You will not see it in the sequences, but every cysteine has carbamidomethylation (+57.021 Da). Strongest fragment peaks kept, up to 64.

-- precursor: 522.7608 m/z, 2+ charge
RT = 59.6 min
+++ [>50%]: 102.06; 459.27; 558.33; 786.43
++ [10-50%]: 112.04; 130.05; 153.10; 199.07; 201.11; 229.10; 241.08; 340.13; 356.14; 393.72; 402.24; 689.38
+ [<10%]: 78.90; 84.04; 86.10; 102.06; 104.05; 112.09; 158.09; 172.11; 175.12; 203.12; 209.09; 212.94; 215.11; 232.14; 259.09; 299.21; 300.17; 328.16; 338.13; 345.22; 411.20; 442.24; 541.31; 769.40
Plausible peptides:
1. (ac)-SEPMVGGLGR (99%)
PTMs: acetylation on the N-terminus; Precursor error: +0.1 ppm; Intensity explained: 85%; Bond coverage: 9 of 9; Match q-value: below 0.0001; Protein's organism: Dreissena polymorpha; Measured neutral mass: 1043.507 Da; Order taken from the database: none
Assignments: 175.12 [y1], 232.14 [y2], 345.22 [y3], 402.24 [y4], 459.27 [y5], 558.33 [y6], 689.38 [y7], 786.43 [y8], 393.72 [y8^2+], 130.05 [b1], 259.09 [b2], 356.14 [b3], 158.09 [y1-NH3], 215.11 [y2-NH3], 442.24 [y5-NH3], 541.31 [y6-NH3], 769.40 [y8-NH3], 241.08 [b2-H2O], 338.13 [b3-H2O], 102.06 [a1], 201.11 [int(PM-CO)], 229.10 [int(PM)], 84.04 [imm E-H2O], 86.10 [imm L/I], 104.05 [imm M], 112.09 [imm R-NH3]

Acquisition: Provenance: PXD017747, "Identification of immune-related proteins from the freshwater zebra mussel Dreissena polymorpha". The origin of the sample is Dreissena polymorpha. Protease: trypsin. Note that the instrument was Q Exactive HF.